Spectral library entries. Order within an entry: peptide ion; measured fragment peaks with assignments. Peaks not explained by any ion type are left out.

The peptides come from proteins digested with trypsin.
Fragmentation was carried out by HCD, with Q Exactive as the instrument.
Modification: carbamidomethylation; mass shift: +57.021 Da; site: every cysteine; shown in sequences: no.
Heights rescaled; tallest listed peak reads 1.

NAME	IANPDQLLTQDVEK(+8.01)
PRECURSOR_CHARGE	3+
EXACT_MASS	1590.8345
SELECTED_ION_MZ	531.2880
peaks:
101.072/0.69 = Imm-Q
102.055/0.62 = Imm-E
137.117/1.00 = y1-H2O
155.128/0.72 = y1
157.134/0.13 = a2
185.128/0.92 = b2
266.160/0.13 = y2-H2O
284.164/0.13 = y2
299.173/0.18 = b3
626.315/0.14 = y5
639.308/0.14 = b6
727.367/0.50 = y6
752.389/0.14 = b7
840.451/0.13 = y7
Conf.: 99%